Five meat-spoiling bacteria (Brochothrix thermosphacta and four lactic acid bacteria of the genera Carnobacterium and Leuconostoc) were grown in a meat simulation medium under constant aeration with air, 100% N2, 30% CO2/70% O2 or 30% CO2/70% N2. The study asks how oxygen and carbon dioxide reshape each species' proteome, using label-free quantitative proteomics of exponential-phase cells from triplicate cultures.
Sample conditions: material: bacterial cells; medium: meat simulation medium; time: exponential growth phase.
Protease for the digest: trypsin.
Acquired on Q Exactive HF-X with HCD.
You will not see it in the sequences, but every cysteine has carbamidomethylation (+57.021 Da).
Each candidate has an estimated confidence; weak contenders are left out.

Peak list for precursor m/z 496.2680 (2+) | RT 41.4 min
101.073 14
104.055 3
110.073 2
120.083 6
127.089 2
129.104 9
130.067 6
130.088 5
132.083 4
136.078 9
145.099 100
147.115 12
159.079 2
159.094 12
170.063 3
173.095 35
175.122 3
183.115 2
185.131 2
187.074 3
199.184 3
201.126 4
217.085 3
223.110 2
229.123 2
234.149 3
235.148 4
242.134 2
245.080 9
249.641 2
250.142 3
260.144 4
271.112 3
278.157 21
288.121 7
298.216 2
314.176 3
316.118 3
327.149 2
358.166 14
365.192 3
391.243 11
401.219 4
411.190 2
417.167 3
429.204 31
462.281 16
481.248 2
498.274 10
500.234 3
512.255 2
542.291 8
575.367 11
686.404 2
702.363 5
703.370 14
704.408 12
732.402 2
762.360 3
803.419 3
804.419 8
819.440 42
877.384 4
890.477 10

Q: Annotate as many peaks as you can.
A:
  147.115 y1
  278.157 y2
  391.243 y3
  462.281 y4
  575.367 y5
  704.408 y6
  819.440 y7
  890.477 y8
  173.095 b2
  288.121 b3
  417.167 b4
  129.104 y1-H2O
  130.088 y1-NH3
  260.144 y2-H2O
  686.404 y6-H2O
  401.219 y7-H2O^2
  145.099 a2
  159.079 int AD-CO
  185.131 int IA
  187.074 int AD
  217.085 int DE-CO
  245.080 int DE
  298.216 int IAI
  314.176 int EIA
  316.118 int ADE
  358.166 int DEI
  429.204 int ADEI
  104.055 imm. M

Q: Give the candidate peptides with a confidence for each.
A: TADEIAIMK (0.99)

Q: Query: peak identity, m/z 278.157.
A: m/z 278.157 is assigned as y2, that is, the last 2 residues (MK), charge 1+.

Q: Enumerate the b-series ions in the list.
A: b2, b3 and b4.